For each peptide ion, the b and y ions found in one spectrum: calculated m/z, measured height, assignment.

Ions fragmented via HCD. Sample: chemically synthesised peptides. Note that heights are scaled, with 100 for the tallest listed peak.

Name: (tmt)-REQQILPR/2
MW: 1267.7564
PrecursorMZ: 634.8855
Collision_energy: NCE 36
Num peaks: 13
175.119 100 y1
272.172 44 y2
385.256 12 y3
386.219 21 b4(2+)
386.271 17 b1
442.761 33 b5(2+)
499.303 53 b6(2+)
547.830 19 b7(2+)
771.431 8 b4
883.500 36 y7
884.515 34 b5
997.599 32 b6
1094.652 31 b7

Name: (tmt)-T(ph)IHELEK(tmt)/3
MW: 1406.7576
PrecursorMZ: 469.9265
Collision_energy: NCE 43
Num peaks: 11
331.167 38 b3(2+)
376.276 97 y1
395.689 9 b4(2+)
411.184 43 b1
442.756 6 y5(2+)
505.318 100 y2
524.268 11 b2
618.402 62 y3
661.327 5 b3
747.445 29 y4
884.504 2 y5

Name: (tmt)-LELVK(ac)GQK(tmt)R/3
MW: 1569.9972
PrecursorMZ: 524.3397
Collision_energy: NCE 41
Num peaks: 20
175.119 64 y1
266.692 4 y2(2+)
343.254 34 b1
359.232 11 y4(2+)
444.285 18 y5(2+)
472.297 89 b2
493.819 13 y6(2+)
532.377 4 y2
550.361 47 y7(2+)
585.381 100 b3
614.882 55 y8(2+)
684.449 68 b4
717.457 25 y4
854.555 14 b5
887.562 18 y5
911.576 6 b6
986.631 12 y6
1039.635 5 b7
1099.715 5 y7
1228.757 5 y8

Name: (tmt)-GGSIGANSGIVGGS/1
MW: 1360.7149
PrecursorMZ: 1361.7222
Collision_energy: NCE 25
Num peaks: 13
344.213 6 b2
431.245 13 b3
544.329 41 b4
601.351 12 b5
672.388 28 b6
786.431 38 b7
873.463 35 b8
930.484 25 b9
1043.568 93 b10
1075.538 6 y13
1142.637 100 b11
1199.658 26 b12
1256.680 19 b13

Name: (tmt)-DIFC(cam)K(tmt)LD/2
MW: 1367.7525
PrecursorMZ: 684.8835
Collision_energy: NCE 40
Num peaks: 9
345.197 100 b1
458.281 43 b2
561.823 34 b5(2+)
605.350 33 b3
618.365 11 b6(2+)
764.417 29 y4
765.380 23 b4
911.486 26 y5
1024.570 21 y6

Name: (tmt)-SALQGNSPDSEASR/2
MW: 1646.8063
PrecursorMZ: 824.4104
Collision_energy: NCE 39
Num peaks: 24
175.119 38 y1
262.151 8 y2
317.202 46 b1
333.188 40 y3
388.239 69 b2
462.231 5 y4
501.323 44 b3
549.263 100 y5
629.382 26 b4
664.290 2 y6
686.403 10 b5
761.342 11 y7
800.446 16 b6
848.374 6 y8
887.478 15 b7
962.417 3 y9
1019.439 15 y10
1099.558 11 b9
1147.497 6 y11
1186.590 1 b10
1260.582 5 y12
1315.633 2 b11
1331.619 3 y13
1473.702 1 b13

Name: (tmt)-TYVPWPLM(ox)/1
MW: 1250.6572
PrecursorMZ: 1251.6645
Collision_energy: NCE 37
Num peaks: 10
166.053 9 y1
279.137 7 y2
331.218 32 b1
376.190 25 y3
494.281 100 b2
562.269 3 y4
593.350 79 b3
659.322 2 y5
690.402 6 b4
876.482 7 b5

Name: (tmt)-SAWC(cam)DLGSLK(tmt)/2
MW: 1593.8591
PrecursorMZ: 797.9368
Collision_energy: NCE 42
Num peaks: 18
317.202 92 b1
376.276 86 y1
388.239 100 b2
489.360 31 y2
574.319 36 b3
576.392 20 y3
633.413 45 y4
734.349 11 b4
746.497 44 y5
849.376 84 b5
861.524 13 y6
962.460 12 b6
1019.482 14 b7
1021.555 13 y7
1106.514 9 b8
1207.634 6 y8
1219.598 2 b9
1278.671 3 y9

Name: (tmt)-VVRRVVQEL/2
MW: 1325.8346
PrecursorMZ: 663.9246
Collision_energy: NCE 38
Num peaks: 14
132.102 10 y1
261.145 3 y2
329.239 31 b1
370.758 27 b4(2+)
389.203 6 y3
420.292 10 b5(2+)
428.307 13 b2
469.827 18 b6(2+)
499.809 4 y8(2+)
533.856 40 b7(2+)
598.377 100 b8(2+)
743.441 17 y6
899.542 3 y7
998.611 7 y8

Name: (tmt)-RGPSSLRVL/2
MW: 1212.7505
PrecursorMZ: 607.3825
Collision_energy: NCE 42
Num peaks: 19
132.102 12 y1
231.170 20 y2
314.192 3 b4(2+)
357.708 18 b5(2+)
386.271 58 b1
387.271 17 y3
414.250 15 b6(2+)
414.751 6 y8(2+)
443.293 8 b2
492.301 100 b7(2+)
500.355 8 y4
541.835 29 b8(2+)
587.388 8 y5
627.378 3 b4
674.420 3 y6
714.410 9 b5
771.472 18 y7
827.494 26 b6
828.494 95 y8

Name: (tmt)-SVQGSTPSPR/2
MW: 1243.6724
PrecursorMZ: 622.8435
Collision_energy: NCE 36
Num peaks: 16
175.119 26 y1
272.172 24 y2
317.202 58 b1
359.204 4 y3
416.271 40 b2
456.257 32 y4
544.329 40 b3
557.304 9 y5
601.351 50 b4
644.336 10 y6
688.383 54 b5
701.358 44 y7
789.430 100 b6
829.416 58 y8
928.485 50 y9
973.515 70 b8

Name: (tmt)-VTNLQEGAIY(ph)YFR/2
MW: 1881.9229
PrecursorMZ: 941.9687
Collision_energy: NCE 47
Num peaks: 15
175.119 97 y1
322.187 25 y2
329.239 78 b1
430.286 51 b2
485.251 13 y3
544.329 100 b3
657.413 37 b4
728.280 7 y4
785.472 18 b5
841.364 4 y5
912.402 3 y6
914.514 11 b6
969.423 11 y7
971.536 18 b7
1042.573 13 b8

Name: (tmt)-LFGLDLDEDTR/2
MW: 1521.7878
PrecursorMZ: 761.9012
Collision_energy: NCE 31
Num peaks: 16
175.119 11 y1
276.167 100 y2
343.254 18 b1
391.194 5 y3
490.323 8 b2
520.236 15 y4
547.344 4 b3
660.428 3 b4
748.347 16 y6
775.455 24 b5
888.539 3 b6
1003.566 13 b7
1033.480 5 y9
1132.609 2 b8
1180.548 7 y10
1247.636 25 b9

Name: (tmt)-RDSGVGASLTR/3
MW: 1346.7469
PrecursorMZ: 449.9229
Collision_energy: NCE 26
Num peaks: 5
175.119 50 y1
251.153 50 b2(2+)
536.801 50 b9(2+)
587.325 50 b10(2+)
604.341 100 y6